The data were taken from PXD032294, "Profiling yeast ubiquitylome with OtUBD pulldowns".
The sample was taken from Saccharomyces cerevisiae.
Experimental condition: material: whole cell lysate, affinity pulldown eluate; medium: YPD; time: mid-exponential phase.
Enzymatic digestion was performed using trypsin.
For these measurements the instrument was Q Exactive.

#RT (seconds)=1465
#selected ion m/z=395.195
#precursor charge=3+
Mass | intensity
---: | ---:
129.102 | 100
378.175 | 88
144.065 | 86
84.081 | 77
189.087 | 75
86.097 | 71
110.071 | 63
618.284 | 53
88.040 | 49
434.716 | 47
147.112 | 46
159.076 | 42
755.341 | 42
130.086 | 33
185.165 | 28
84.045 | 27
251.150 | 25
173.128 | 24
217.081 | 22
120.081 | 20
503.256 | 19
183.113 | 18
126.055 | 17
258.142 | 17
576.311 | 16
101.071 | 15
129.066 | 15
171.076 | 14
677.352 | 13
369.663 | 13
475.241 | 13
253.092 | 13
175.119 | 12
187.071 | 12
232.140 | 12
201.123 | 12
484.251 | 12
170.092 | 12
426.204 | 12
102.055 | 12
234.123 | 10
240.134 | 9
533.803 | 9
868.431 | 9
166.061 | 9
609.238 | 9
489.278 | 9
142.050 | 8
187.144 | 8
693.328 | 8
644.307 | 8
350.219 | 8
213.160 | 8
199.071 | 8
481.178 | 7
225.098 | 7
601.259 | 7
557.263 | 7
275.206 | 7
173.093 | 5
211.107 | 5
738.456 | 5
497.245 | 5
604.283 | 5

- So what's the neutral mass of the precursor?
  1182.563 Da, where the mass equals 3 times (m/z − 1.00728).

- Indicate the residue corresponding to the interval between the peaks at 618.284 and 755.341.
  The peaks are 137.057 apart, matching histidine (H) with residue mass 137.059.

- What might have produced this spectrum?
  1. DTVLHDNNQK: 0.99

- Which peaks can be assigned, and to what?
  147.112 is y1 | 503.256 is y4 | 618.284 is y5 | 755.341 is y6 | 378.175 is y6++ | 868.431 is y7 | 434.716 is y7++ | 484.251 is y8++ | 217.081 is b2 | 129.102 is y1-H2O | 130.086 is y1-NH3 | 258.142 is y2-NH3 | 601.259 is y5-NH3 | 369.663 is y6-NH3++ | 426.204 is y7-NH3++ | 475.241 is y8-H2O++ | 199.071 is b2-H2O | 88.040 is a1 | 189.087 is a2 | 173.128 is int TV-CO | 183.113 is int TV-H2O | 185.165 is int VL-CO | 201.123 is int TV | 213.160 is int VL | 225.098 is int HD-CO | 251.150 is int LH | 253.092 is int HD | 350.219 is int VLH | 481.178 is int HDNN | 84.045 is immonium Q-NH3 | 84.081 is immonium K-NH3 | 86.097 is immonium L/I | 101.071 is immonium Q | 110.071 is immonium H

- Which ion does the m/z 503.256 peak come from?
  Ion: y4. m/z: 503.256. Corresponds to the last 4 residues (NNQK), charge 1+.

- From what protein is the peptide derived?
  Arrestin-related trafficking adapter 3 (ALY2, P47029), residues 705 to 714.